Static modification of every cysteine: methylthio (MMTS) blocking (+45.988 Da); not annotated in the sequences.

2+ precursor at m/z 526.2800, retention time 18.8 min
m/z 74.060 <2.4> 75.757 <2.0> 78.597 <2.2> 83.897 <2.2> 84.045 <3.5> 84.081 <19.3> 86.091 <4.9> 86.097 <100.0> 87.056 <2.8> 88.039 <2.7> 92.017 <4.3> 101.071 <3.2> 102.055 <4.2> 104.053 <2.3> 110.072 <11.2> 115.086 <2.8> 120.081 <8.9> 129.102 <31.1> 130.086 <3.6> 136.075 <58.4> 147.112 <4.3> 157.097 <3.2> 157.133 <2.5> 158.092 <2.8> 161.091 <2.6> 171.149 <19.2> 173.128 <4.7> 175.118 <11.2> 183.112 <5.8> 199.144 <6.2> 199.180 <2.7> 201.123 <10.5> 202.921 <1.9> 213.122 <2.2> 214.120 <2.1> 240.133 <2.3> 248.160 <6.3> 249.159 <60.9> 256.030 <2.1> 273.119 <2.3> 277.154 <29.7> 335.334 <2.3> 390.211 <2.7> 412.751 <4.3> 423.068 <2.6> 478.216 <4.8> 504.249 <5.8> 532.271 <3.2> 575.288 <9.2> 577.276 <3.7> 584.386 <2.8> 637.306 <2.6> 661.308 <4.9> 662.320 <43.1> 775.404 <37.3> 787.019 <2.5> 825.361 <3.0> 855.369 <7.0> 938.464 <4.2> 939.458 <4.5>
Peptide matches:
#1 IYISANSGAR, 0.99
PTMs: none; Formula: C45H74N14O15; Matched intensity: 64%; From protein: LOW QUALITY PROTEIN: acetyl-CoA carboxylase 1-like (LOC103507248, A0A3Q0INZ3); Neutral mass: 1050.545 Da
Marked peaks: {"y1+": 175.118, "y4+": 390.211, "y5+": 504.249, "y6+": 575.288, "y7+": 662.320, "y8+": 775.404, "y9+": 938.464, "b2+": 277.154, "y1-NH3+": 158.092, "a2+": 249.159, "int IS-CO": 173.128, "int IS-H2O": 183.112, "int IS": 201.123, "int SAN": 273.119, "imm. L/I": 86.097, "imm. N": 87.056, "imm. Y": 136.075}

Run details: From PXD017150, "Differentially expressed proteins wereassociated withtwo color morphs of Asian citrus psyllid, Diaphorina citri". The sample was obtained from Diaphorina citri. Proteins were proteolysed with trypsin. Spectra were acquired on Q Exactive.